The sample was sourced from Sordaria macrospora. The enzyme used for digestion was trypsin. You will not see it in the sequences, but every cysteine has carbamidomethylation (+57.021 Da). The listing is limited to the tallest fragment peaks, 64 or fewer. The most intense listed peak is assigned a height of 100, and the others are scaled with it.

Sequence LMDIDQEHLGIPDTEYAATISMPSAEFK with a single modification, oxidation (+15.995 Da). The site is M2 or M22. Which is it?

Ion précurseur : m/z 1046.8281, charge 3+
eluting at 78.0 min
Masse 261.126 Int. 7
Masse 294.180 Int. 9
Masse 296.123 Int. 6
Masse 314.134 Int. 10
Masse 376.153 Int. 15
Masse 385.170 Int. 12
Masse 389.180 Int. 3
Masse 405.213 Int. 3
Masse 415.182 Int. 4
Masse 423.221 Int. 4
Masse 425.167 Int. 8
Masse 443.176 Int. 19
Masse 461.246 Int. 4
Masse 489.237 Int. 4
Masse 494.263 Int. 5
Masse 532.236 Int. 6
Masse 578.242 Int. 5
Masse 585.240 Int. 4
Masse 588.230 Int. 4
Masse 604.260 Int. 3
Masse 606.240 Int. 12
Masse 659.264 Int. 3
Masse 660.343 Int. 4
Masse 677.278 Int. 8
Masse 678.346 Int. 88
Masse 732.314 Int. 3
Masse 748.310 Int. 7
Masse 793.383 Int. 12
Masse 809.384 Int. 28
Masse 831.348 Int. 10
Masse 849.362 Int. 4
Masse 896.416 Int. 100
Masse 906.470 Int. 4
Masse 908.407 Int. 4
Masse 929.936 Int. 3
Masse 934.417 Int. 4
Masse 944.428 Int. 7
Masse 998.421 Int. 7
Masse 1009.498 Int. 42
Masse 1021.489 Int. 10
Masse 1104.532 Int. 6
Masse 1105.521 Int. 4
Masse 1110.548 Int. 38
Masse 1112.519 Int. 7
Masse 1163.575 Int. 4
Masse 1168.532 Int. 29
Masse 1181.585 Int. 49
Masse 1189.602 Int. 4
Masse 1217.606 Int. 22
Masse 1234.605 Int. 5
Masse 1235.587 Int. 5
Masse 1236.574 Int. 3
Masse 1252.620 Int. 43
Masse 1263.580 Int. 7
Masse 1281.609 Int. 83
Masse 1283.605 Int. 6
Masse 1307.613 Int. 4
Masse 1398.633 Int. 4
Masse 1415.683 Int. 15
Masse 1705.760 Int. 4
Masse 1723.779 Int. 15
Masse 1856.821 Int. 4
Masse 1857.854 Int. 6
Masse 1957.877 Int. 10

Modified at M2: LM(+15.99)DIDQEHLGIPDTEYAATISMPSAEFK. ion(s): y8 at 896.416, y11 at 1181.585 and b11 at 1281.609 | fits: M2 | does not fit: M22.

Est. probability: 99%
Fragment annotation: 294.180 is y2, 423.221 is y3, 494.263 is y4, 678.346 is y6, 809.384 is y7, 896.416 is y8, 1009.498 is y9, 1110.548 is y10, 1181.585 is y11, 1252.620 is y12, 1415.683 is y13, 1857.854 is y17, 261.126 is b2, 376.153 is b3, 489.237 is b4, 604.260 is b5, 998.421 is b8, 1168.532 is b10, 1281.609 is b11, 1723.779 is b15, 1957.877 is b17, 405.213 is y3-H2O, 1163.575 is y11-H2O, 1234.605 is y12-H2O, 1235.587 is y12-NH3, 1104.532 is b10-CH4SO, 1217.606 is b11-CH4SO, 1705.760 is b15-H2O, 296.123 is internal-PDT-H2O, 314.134 is internal-PDT, 385.170 is internal-PSAE, 443.176 is internal-PDTE, 532.236 is internal-PSAEF, 606.240 is internal-PDTEY, 677.278 is internal-PDTEYA